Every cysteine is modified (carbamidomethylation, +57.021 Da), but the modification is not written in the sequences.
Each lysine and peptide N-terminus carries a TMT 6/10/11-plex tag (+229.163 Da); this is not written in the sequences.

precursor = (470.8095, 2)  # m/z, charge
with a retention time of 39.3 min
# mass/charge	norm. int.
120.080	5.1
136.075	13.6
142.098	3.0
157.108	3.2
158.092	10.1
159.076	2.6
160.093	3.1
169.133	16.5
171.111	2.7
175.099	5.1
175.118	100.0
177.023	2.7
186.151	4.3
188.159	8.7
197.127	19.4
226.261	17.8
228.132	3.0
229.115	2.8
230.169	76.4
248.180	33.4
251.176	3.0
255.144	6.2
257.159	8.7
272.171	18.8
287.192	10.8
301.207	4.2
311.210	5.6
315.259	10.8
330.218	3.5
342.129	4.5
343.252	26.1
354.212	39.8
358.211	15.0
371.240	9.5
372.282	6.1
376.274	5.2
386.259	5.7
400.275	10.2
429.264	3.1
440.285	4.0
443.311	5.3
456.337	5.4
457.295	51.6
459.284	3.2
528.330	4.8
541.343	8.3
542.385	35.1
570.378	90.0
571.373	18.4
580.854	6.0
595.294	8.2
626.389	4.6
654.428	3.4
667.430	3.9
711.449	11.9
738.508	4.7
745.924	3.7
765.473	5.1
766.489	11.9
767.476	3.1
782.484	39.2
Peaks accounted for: y1 +R at 175.118; y3 +PV at 371.240; y5 +GL at 541.343; y6 +L at 654.428; b1 +G at 287.192; b2 +L at 400.275; b3 +G at 457.295; b4 +L at 570.378; b5 +P at 667.430; y1-H2O at 157.108; y1-NH3 at 158.092; y2-NH3 at 257.159; y3-NH3 at 354.212; a2 at 372.282; a4 at 542.385; int PV-CO at 169.133; int LG at 171.111; int PV at 197.127; whole tag at 230.169
Shortlist:
* GLGLPVR (high, 99%)
Modifications: only the fixed ones; Bonds covered: 6 of 6; Neutral mass: 939.604 Da; Residues whose order the peaks leave open: none

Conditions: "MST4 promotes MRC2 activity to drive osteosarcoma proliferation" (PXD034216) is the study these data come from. The biological material was derived from Homo sapiens. The study examines how the kinase MST4 drives osteosarcoma cell proliferation. SaOS-2 osteosarcoma cells overexpressing MST4 were compared with empty-vector control cells (three dish replicates each) by TMT-labelled quantitative proteomics, with follow-up PRM validation and siRNA knockdown of candidate proteins. Sample details: strain: SaOS-2; material: osteosarcoma cells; tmt mix: MST4 overexpression and empty vector control, three replicates each. Proteolytic enzyme: trypsin. The peptide ions were fragmented by HCD; the mass spectrometer was Orbitrap Fusion.